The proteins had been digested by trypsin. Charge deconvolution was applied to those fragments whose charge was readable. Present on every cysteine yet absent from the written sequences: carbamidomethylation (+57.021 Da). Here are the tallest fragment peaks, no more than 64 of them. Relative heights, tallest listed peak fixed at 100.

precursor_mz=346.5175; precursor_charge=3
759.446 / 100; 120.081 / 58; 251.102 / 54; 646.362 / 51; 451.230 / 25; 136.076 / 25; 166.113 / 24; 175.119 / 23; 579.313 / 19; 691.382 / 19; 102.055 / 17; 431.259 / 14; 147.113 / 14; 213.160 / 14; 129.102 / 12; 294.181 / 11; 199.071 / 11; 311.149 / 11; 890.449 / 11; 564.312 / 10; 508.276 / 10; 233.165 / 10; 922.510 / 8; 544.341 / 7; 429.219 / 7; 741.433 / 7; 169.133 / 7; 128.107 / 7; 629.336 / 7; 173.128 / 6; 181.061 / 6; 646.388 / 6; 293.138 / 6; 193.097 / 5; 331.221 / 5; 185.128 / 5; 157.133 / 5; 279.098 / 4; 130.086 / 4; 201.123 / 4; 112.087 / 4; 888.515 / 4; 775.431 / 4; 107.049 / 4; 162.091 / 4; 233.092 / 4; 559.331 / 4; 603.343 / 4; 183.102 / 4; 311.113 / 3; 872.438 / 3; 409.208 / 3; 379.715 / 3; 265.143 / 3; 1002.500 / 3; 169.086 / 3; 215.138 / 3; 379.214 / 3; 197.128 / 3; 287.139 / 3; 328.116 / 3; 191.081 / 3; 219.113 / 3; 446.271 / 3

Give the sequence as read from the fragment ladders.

For the precursor at m/z 346.5175 in charge state 3+, the neutral mass is 1036.531 Da.

y ladder from the C-terminus, baseline water + proton = 19.018:
y1 175.119: +156.101 = R
y2 331.221: +156.102 = R
y4 559.331: +228.110 = a gap (could be D + L/I, or E + V, or M + P, in either order)
y5 646.362: +87.031 = S
y6 759.446: +113.084 = L/I
y7 922.510: +163.064 = Y
MH+ - last y ion: 115.03 = D

The steps fix DYLS<228.110>RR, where a mass stands for residues that they leave open. Read L as L or I.

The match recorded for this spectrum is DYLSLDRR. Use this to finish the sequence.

LD accounts for the 228.110 gap (calc. 228.111).
Total: 1036.530 Da calculated, 1036.531 Da from the precursor.

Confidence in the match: secure
Peaks accounted for: {"y1 +R": 175.119, "y2 +R": 331.221, "y2++": 166.113, "y4 +LD": 559.331, "y5 +S": 646.362, "y6 +L": 759.446, "y7 +Y": 922.510, "b2 +DY": 279.098, "y3-NH3": 429.219, "y5-NH3": 629.336, "y6-H2O": 741.433, "a2": 251.102, "internal-LS-CO": 173.128, "internal-LS": 201.123, "Imm-R-NH3": 112.087, "Imm-Y": 136.076}